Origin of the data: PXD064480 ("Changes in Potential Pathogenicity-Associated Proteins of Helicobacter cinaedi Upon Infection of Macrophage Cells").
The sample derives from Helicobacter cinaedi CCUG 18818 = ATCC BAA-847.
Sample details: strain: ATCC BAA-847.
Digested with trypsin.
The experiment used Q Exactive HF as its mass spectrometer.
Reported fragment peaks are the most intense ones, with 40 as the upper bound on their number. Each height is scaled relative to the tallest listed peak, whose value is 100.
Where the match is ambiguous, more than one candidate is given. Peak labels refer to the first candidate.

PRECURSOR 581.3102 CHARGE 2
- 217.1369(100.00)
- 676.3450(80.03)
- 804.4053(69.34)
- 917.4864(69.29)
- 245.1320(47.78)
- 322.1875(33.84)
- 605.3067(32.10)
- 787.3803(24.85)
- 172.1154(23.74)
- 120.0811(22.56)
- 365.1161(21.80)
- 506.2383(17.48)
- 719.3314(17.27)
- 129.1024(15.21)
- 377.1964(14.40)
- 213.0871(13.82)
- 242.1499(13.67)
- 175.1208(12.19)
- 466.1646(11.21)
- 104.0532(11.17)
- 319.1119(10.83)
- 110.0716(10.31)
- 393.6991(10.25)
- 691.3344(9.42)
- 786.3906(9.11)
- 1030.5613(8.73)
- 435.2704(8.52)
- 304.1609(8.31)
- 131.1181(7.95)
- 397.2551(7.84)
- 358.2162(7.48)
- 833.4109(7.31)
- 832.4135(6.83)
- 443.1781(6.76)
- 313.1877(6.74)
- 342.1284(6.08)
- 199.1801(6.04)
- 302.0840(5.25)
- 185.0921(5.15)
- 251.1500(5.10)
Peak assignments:
175.1208 y1+
377.1964 y3+
506.2383 y4+
605.3067 y5+
676.3450 y6+
804.4053 y7+
917.4864 y8+
245.1320 b2+
358.2162 b3+
786.3906 y7-H2O+
787.3803 y7-NH3+
393.6991 y7-H2O++
217.1369 a2+
242.1499 int. LQ
313.1877 int. LQA
104.0532 imm(M)
Leading candidate: MLLQAVEMAR
Chance of being right: 99%
Calculated mass: 1160.6046 Da
Error: +1.1 ppm
Explained intensity: 65%
Bond coverage: 7 of 9
Residues the ladder does not order: M1-L2, M8-A9